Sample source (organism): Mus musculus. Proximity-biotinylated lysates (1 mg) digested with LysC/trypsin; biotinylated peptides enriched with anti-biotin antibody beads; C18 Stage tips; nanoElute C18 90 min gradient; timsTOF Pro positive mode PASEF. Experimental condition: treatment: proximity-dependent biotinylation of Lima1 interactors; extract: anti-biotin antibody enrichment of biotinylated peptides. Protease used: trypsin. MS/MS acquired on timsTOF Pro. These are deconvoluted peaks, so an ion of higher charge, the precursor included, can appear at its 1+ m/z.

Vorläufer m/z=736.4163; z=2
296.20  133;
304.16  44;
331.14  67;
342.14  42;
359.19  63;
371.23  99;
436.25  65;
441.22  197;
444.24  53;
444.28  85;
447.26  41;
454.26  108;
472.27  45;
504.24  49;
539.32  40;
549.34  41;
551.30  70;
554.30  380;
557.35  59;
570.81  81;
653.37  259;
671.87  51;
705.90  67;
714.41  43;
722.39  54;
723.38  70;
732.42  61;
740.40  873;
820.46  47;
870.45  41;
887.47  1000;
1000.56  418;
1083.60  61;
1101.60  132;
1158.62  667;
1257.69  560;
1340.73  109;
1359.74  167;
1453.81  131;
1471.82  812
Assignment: ITVGTLFSVLHER
ID confidence: near certain
Chemical formula: C67H110N18O19
Precursor error: -1.0 ppm
Cleavages seen: 10 of 12
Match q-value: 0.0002
Taxon: Mus musculus
Residues the ladder does not order: I1-T2, E12-R13
Interpreted peaks:
304.16 y2+ +ER
441.22 y3+ +H
554.30 y4+ +L
653.37 y5+ +V
740.40 y6+ +S
887.47 y7+ +F
444.24 y7++
1000.56 y8+ +L
1101.60 y9+ +T
551.30 y9++
1158.62 y10+ +G
1257.69 y11+ +V
371.23 b4+
472.27 b5+ +T
732.42 b7+ +LF
722.39 y6-H2O+
723.38 y6-NH3+
870.45 y7-NH3+
1083.60 y9-H2O+
570.81 y10-H2O++
1340.73 y12-H2O+
296.20 b3-H2O+
454.26 b5-H2O+
714.41 b7-H2O+
444.28 a5+
1471.82 prec+
359.19 internal TVGT
447.26 internal LFSV